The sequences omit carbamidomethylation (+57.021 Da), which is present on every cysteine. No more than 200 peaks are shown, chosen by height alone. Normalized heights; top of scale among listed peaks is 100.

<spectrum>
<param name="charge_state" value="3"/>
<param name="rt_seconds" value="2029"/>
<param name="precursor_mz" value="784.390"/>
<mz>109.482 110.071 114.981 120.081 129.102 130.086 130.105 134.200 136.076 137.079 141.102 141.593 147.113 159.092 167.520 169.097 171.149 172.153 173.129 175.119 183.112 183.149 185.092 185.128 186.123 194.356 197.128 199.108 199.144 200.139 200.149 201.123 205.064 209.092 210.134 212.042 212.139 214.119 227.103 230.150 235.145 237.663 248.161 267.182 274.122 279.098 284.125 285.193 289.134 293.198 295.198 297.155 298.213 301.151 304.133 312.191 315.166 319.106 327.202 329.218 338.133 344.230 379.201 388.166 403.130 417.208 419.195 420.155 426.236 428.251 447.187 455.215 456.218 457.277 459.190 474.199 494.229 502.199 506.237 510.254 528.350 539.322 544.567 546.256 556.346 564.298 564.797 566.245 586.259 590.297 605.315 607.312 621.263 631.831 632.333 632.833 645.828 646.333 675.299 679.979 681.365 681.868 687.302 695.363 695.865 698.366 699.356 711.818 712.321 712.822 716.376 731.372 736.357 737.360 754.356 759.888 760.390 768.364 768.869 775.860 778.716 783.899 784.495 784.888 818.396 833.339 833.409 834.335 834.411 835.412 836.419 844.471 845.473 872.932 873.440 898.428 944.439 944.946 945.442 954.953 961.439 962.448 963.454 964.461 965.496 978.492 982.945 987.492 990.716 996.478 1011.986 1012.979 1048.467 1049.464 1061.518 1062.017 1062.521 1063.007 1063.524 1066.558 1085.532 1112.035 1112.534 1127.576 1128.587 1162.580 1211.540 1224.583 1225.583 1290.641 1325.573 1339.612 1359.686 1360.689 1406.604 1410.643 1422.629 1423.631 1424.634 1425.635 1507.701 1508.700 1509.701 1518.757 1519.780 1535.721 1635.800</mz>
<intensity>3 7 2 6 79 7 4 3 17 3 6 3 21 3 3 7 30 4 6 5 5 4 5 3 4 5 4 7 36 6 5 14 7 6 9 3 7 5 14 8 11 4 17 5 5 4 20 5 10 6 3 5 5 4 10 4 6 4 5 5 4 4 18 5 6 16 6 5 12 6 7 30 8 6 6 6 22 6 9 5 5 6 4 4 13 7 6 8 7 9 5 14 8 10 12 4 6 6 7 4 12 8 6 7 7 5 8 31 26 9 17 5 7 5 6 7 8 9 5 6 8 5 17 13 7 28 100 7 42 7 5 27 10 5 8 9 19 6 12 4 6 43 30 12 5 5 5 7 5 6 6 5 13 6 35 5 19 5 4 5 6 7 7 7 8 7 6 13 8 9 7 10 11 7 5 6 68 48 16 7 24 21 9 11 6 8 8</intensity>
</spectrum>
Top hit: KTVNLCKPADYVEPEIDMTK
Confidence: 0.99
Other candidates: none
Theoretical neutral mass: 2350.1549 Da; Explained intensity: 58%; Observed mass: 2350.148 Da; Order not shown by the fragments: none
Peak labels: 833.409 [y7], 129.102 [y1-H2O], 962.448 [y8], 834.411 [y7 13C], 1061.518 [y9], 455.215 [internal VEPE], 963.454 [y8 13C], 844.471 [b7], 1507.701 [y13], 494.229 [y4], 147.113 [y1], 1508.700 [y13 13C], 284.125 [internal PAD], 944.439 [y8-H2O], 1062.521 [y9 13C], 379.201 [y3], 716.376 [b6], 248.161 [y2], 136.076 [imm Y], 417.208 [y7^2], 607.312 [y5], 227.103 [internal EP], 201.123 [internal TV], 1224.583 [y10], 556.346 [b5], 945.442 [y8-H2O 13C], 426.236 [b4-NH3], 964.461 [y8 13C2], 1518.757 [b13], 289.134 [internal CK], 845.473 [b7 13C], 1339.612 [y11], 1509.701 [y13 13C2], 898.428 [y15^2], 1290.641 [b11], 230.150 [b2], 456.218 [internal VEPE 13C], 760.390 [b13^2 13C], 1128.587 [b10 13C], 1225.583 [y10 13C], 778.716 [precursor-NH3^3], 873.440 [b15^2 13C], 1635.800 [y14], 699.356 [b6-NH3], 835.412 [y7 13C2], 1127.576 [b10], 818.396 [y14^2], 199.108 [internal EP-CO], 130.086 [y1-NH3], 212.139 [b2-H2O], 695.363 [b12^2], 695.865 [b12^2 13C], 1112.534 [y19^2 13C], 1112.035 [y19^2], 169.097 [internal PA], 447.187 [internal PADY], 564.298 [b10^2], 675.299 [internal PADYVE], 736.357 [y6], 759.888 [b13^2], 209.092 [internal EP-H2O], 645.828 [b11^2], 1011.986 [y17^2], 141.102 [internal PA-CO], 428.251 [internal TVNL], 539.322 [b5-NH3], 315.166 [internal TVN], 173.129 [internal TV-CO], 687.302 [internal PEIDMT], 646.333 [b11^2 13C], 1410.643 [y12], 754.356 [y13^2], 564.797 [b10^2 13C], 698.366 [b6-H2O], 327.202 [internal VNL], 737.360 [y6 13C], 214.119 [internal VN], 297.155 [internal TVN-H2O], 528.350 [a5], 388.166 [internal NLC], 329.218 [b3], 872.932 [b15^2], 183.112 [internal TV-H2O], 274.122 [internal LC], 836.419 [y7 13C3], 312.191 [b3-NH3], 954.953 [y16^2], 546.256 [internal PADYV], 1063.524 [y9 13C2], 130.105 [y1-H2O 13C], 279.098 [internal DY], 186.123 [internal VN-CO], 137.079 [imm Y 13C]

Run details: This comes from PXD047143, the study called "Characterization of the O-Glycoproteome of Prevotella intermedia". The sample was obtained from Prevotella intermedia ATCC 25611 = DSM 20706. Digestion of the proteins employed trypsin. Data acquired on Orbitrap Fusion Lumos.